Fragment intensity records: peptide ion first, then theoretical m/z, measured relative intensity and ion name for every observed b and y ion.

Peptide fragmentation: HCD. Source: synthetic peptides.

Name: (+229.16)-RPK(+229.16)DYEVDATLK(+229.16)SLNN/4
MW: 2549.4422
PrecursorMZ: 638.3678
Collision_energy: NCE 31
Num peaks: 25
133.061 20 y1
247.104 23 y2
319.208 25 b4+++
360.188 2 y3
386.271 2 b1
416.576 2 b6+++
447.220 2 y4
449.599 2 b7+++
478.308 19 b4++
487.942 37 b8+++
511.621 12 b9+++
545.303 31 b10+++
559.840 2 b5++
582.998 10 b11+++
624.361 5 b6++
673.895 4 b7++
702.084 100 b12+++
731.094 69 b13+++
766.927 19 b9++
768.789 52 b14+++
804.478 11 y5
806.804 19 b15+++
817.451 14 b10++
873.993 4 b11++
917.562 2 y6

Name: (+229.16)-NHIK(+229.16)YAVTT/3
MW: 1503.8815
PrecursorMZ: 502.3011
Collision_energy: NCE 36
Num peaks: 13
120.066 15 y1
221.113 16 y2
241.140 20 b2++
297.682 14 b3++
344.213 17 b1
476.311 54 b4++
481.272 100 b2
557.842 54 b5++
593.361 92 b6++
594.356 15 b3
642.895 22 b7++
693.419 3 b8++
911.540 5 y6

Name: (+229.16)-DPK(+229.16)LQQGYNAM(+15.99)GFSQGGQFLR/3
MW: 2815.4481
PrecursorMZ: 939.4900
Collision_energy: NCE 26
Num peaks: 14
175.119 33 y1
345.197 100 b1
520.829 33 b5++
584.858 33 b6++
613.369 17 b7++
677.373 17 y6
694.901 50 b8++
751.922 50 b9++
787.441 67 b10++
860.958 50 b11++
892.464 33 y8
963.003 17 b13++
1096.553 33 y10
1236.636 50 y20++

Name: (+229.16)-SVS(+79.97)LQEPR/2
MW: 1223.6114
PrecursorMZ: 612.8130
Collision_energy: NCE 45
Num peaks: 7
175.119 30 y1
272.172 100 y2
317.202 19 b1
401.214 2 y3
416.271 10 b2
529.273 2 y4
642.357 3 y5

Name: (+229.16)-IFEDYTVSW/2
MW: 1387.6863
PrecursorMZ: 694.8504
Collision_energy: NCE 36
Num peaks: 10
205.097 38 y1
292.129 42 y2
343.254 19 b1
490.323 13 b2
619.365 23 b3
734.392 100 b4
897.456 47 b5
998.503 48 b6
1097.572 7 b7
1184.604 4 b8

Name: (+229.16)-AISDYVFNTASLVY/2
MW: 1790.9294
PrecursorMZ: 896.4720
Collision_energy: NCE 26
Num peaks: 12
182.081 3 y1
281.150 14 y2
414.291 4 b2
616.350 5 b4
779.414 23 b5
878.482 100 b6
1025.551 47 b7
1139.593 23 b8
1240.641 5 b9
1311.678 8 b10
1398.710 5 b11
1511.794 3 b12

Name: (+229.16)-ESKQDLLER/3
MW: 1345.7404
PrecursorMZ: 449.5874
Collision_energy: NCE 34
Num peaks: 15
175.119 100 y1
287.674 4 b3++
304.162 25 y2
351.703 12 b4++
359.213 44 b1
409.216 14 b5++
417.246 49 y3
446.245 39 b2
465.758 3 b6++
530.330 46 y4
574.340 42 b3
645.357 55 y5
702.398 3 b4
773.415 15 y6
817.425 3 b5

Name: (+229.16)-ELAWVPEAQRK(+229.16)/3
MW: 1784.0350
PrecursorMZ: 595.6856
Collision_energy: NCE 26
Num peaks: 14
359.213 15 b1
366.240 100 y4++
376.276 16 y1
472.297 13 b2
479.288 26 y6++
543.334 11 b3
621.861 17 y8++
657.380 25 y9++
705.391 16 b10++
713.922 34 y10++
729.413 31 b4
828.482 39 b5
957.568 17 y6
1054.577 30 b7

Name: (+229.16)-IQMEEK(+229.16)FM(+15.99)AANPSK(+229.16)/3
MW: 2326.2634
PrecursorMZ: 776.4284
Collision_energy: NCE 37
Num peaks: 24
280.684 4 y3++
343.254 42 b1
376.276 35 y1
463.308 13 y2
471.313 27 b2
560.361 100 y3
602.353 13 b3
609.352 27 b6++
674.403 35 y4
682.886 33 b7++
731.396 20 b4
734.423 2 y9++
745.441 25 y5
756.404 11 b8++
791.922 5 b9++
816.478 24 y6
827.441 5 b10++
860.439 20 b5
884.462 7 b11++
976.505 4 b13++
993.015 4 y13++
1217.696 4 b6
1364.765 5 b7
1952.002 2 b13

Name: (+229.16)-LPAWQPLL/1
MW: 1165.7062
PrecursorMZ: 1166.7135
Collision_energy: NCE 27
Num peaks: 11
245.186 2 y2
342.239 7 y3
343.254 35 b1
440.307 3 b2
470.297 3 y4
511.344 16 b3
697.423 22 b4
824.466 17 y7
825.482 100 b5
922.535 1 b6
1035.619 2 b7

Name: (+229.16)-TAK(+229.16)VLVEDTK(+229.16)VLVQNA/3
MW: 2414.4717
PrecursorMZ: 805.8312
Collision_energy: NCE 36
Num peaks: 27
204.098 20 y2
331.218 12 b1
332.156 23 y3
380.260 25 b3++
402.255 8 b2
429.794 68 b4++
431.225 5 y4
486.336 100 b5++
535.871 63 b6++
600.392 35 b7++
657.905 90 b8++
708.429 10 b9++
759.513 8 b3
887.058 45 b10++
936.592 53 b11++
971.665 12 b5
993.134 65 b12++
1000.635 5 y7
1042.669 45 b13++
1070.734 10 b6
1101.683 15 y8
1106.698 5 b14++
1199.776 5 b7
1216.710 8 y9
1314.803 10 b8
1345.752 8 y10
1444.821 5 y11

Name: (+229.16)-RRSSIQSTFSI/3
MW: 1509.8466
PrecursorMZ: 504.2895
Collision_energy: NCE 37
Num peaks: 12
132.102 85 y1
219.134 94 y2
271.690 3 b2++
358.722 6 b4++
366.202 1 y3
386.271 3 b1
415.264 6 b5++
479.293 28 b6++
522.809 30 b7++
573.333 100 b8++
646.867 62 b9++
690.383 22 b10++